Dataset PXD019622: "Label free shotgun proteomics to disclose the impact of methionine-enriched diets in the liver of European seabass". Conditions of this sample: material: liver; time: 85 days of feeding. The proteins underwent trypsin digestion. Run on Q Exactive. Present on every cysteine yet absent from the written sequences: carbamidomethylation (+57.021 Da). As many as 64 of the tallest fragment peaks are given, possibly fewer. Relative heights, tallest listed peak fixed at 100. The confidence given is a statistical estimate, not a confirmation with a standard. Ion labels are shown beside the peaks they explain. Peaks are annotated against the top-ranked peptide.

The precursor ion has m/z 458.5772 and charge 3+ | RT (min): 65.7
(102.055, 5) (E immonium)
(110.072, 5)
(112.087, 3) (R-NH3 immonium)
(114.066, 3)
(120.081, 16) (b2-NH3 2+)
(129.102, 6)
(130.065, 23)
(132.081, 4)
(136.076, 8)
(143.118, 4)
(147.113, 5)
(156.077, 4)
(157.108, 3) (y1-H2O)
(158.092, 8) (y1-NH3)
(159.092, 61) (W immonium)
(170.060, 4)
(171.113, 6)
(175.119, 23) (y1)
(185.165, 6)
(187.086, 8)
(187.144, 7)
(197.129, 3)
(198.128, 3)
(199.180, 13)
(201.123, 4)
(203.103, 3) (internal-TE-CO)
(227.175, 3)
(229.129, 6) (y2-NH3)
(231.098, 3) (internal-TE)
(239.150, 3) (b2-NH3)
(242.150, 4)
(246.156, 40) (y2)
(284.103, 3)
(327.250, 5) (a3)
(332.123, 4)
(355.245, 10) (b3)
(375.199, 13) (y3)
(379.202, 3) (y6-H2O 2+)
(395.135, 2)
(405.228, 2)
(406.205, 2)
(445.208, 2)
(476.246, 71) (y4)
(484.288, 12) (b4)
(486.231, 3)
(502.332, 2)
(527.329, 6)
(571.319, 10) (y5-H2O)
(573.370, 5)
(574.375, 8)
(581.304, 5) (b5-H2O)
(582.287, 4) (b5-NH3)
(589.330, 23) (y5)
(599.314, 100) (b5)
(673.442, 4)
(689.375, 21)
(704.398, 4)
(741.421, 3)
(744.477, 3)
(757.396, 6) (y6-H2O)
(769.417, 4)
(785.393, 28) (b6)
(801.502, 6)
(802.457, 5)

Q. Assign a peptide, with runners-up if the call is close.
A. RVVEDWLTEAR
Assignment confidence: 99%

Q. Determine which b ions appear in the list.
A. b3, b4, b5 and b6.

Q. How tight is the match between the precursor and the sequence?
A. Theoretical m/z 458.5772; mass error -0.1 ppm.

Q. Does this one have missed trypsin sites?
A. 1 altogether: after R1.